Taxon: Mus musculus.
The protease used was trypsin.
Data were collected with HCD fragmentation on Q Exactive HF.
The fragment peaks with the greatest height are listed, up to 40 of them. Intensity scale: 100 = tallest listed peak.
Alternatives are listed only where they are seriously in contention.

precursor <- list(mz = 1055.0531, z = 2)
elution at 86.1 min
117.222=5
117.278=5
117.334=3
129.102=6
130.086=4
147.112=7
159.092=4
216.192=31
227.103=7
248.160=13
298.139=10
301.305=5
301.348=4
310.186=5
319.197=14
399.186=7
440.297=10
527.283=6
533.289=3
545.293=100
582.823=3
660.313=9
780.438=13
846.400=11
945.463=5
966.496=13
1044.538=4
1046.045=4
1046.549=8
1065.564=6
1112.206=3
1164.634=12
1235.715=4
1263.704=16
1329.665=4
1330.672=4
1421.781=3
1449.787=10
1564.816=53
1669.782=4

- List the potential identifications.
  * GRIIPGADADVVVWDPEATK, 99%

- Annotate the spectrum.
  147.112 y1; 248.160 y2; 319.197 y3; 545.293 y5; 660.313 y6; 846.400 y7; 945.463 y8; 1044.538 y9; 1329.665 y12; 1669.782 y16; 440.297 b4; 780.438 b8; 966.496 b10; 1065.564 b11; 533.289 b11 2+; 1164.634 b12; 582.823 b12 2+; 1263.704 b13; 1449.787 b14; 1564.816 b15; 129.102 y1-H2O; 130.086 y1-NH3; 527.283 y5-H2O; 310.186 b3-NH3; 1235.715 a13; 1421.781 a14; 1046.045 precursor-H2O 2+; 1046.549 precursor-NH3 2+; 227.103 int PE; 298.139 int PEA; 399.186 int PEAT; 159.092 immonium W; 1330.672 y12 iso1